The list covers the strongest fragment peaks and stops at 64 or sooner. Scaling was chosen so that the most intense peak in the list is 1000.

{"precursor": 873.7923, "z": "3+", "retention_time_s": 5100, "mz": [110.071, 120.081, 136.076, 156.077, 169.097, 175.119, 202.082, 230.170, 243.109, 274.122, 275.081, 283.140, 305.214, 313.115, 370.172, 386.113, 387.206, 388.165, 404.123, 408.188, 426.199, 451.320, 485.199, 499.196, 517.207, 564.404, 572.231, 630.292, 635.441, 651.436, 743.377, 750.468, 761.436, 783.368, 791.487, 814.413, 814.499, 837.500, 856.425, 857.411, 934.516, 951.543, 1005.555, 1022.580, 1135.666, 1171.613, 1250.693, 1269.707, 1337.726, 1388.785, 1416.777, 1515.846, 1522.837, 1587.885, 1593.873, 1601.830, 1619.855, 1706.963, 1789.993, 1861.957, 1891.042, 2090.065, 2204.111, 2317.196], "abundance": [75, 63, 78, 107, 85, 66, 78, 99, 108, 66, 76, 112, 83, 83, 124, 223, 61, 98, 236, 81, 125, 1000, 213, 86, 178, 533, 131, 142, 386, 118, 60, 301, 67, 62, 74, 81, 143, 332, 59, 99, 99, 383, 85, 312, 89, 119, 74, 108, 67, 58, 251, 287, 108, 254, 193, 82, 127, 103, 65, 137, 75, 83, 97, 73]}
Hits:
* ENC[Carbamidomethyl]LILAVSPANSDLANSDALK[TMTpro] | 99%
PTMs: carbamidomethylation on C3 and a TMTpro tag on K22
Chemical formula: C105[13C]7H188N28[15N]2O39S
Monoisotopic mass: 2618.3546 Da
Explained intensity: 61%
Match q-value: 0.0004
From protein: Dynamin-1 (Dnm1, P21575)
Residues: 167-188
Protein's organism: Rattus norvegicus
Measured neutral mass: 2618.355 Da
Order not fixed by the main ion series: E1-C3, V8-S9, P10-N12
Assigned peaks: 169.097 [internal PA], 202.082 [internal NS], 274.122 [internal C[Carbamidomethyl]L], 275.081 [internal NC[Carbamidomethyl]], 283.140 [internal PAN], 305.214 [tag ion], 370.172 [internal SPAN], 386.113 [b3-H2O], 387.206 [internal C[Carbamidomethyl]LI], 388.165 [internal NC[Carbamidomethyl]L], 404.123 [b3], 451.320 [y1], 485.199 [internal PANSD], 499.196 [b4-H2O], 517.207 [b4], 564.404 [y2], 630.292 [b5], 635.441 [y3], 743.377 [b6], 750.468 [y4], 814.413 [b7], 837.500 [y5], 934.516 [y6-NH3], 951.543 [y6], 1005.555 [y7-NH3], 1022.580 [y7], 1135.666 [y8], 1250.693 [y9], 1337.726 [y10], 1619.855 [y13]

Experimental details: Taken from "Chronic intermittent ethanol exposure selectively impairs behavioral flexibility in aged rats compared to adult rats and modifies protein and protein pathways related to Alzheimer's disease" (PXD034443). Sample organism: Rattus norvegicus. The sample: material: hippocampus; time: young adult (8 weeks old at start); tmt mix: ethanol gavage and water gavage rats; fraction: 19. Enzymatic digestion was performed using trypsin. Mass spectrometer used: Q Exactive HF.